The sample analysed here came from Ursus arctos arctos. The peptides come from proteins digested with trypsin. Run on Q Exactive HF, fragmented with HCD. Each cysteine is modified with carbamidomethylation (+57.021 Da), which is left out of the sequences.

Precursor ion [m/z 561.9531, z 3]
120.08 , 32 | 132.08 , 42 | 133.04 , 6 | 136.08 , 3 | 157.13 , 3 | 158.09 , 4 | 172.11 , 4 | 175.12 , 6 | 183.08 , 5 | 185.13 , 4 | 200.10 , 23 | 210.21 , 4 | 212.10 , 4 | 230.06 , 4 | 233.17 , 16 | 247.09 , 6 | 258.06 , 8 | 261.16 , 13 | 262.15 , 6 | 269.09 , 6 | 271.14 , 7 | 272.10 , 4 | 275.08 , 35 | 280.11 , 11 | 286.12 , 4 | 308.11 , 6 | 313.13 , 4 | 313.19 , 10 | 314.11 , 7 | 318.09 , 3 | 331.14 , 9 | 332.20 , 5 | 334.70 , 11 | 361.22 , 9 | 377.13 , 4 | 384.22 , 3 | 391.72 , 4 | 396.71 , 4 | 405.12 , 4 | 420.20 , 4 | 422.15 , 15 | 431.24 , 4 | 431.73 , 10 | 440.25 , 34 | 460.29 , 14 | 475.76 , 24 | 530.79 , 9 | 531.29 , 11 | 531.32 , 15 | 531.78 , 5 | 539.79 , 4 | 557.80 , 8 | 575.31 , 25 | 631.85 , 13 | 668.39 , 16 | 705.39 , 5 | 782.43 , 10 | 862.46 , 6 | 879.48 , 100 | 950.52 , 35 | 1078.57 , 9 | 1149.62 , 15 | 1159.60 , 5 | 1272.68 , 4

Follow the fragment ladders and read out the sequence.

The precursor appears at m/z 561.9531 with charge 3+; its neutral mass is 1682.837 Da.

y series from the C-terminal end, starting value H2O + H+ (19.018):
y1 175.12: +156.10 = R
y2 262.15: +87.03 = S
y3 361.22: +99.07 = V
y4 460.29: +99.07 = V
y5 531.32: +71.03 = A
y6 668.39: +137.07 = H
y7 782.43: +114.04 = N
y8 879.48: +97.05 = P
y9 950.52: +71.04 = A
y10 1078.57: +128.05 = Q
y11 1149.62: +71.05 = A
Gap from the last y ion to MH+: 534.22 = an unread stretch

From the N-terminus, the b series, with one proton (1.007) as its origin:
b2 275.08: +274.07 = a gap that may be C(+57.02) + N (this step gives no order)
b3 422.15: +147.07 = F

Joining the ladders at b 422.15 and y 1149.62: 113.08 = L/I

That gives (274.07 Da)FLAQAPNHAVVSR; these steps do not settle the rest. Leu and Ile weigh the same, so both are written L.

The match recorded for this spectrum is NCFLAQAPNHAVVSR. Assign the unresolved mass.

NC(+57.02) weighs 274.074, for the gap of 274.07.
The whole peptide comes to 1682.831 Da, against 1682.837 measured.

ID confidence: almost certain
Interpreted peaks:
| m/z | ion |
|---|---|
| 175.12 | y1 |
| 262.15 | y2 |
| 361.22 | y3 |
| 460.29 | y4 |
| 531.32 | y5 |
| 668.39 | y6 |
| 334.70 | y6 2+ |
| 782.43 | y7 |
| 391.72 | y7 2+ |
| 879.48 | y8 |
| 440.25 | y8 2+ |
| 950.52 | y9 |
| 475.76 | y9 2+ |
| 1078.57 | y10 |
| 539.79 | y10 2+ |
| 1149.62 | y11 |
| 575.31 | y11 2+ |
| 631.85 | y12 2+ |
| 705.39 | y13 2+ |
| 275.08 | b2 |
| 422.15 | b3 |
| 158.09 | y1-NH3 |
| 172.11 | y3-H2O 2+ |
| 862.46 | y8-NH3 |
| 431.24 | y8-H2O 2+ |
| 431.73 | y8-NH3 2+ |
| 530.79 | y10-H2O 2+ |
| 258.06 | b2-NH3 |
| 405.12 | b3-NH3 |
| 247.09 | a2 |
| 157.13 | internal LA-CO |
| 185.13 | internal LA |
| 200.10 | internal AQ |
| 212.10 | internal PN |
| 233.17 | internal FL-CO |
| 261.16 | internal FL |
| 271.14 | internal AQA |
| 280.11 | internal CF-CO |
| 308.11 | internal CF |
| 313.19 | internal LAQ |
| 332.20 | internal FLA |
| 384.22 | internal LAQA |
| 420.20 | internal APNH |
| 120.08 | immonium F |
| 133.04 | immonium C(cam) |
| 531.29 | y10-H2O 2+ isotope |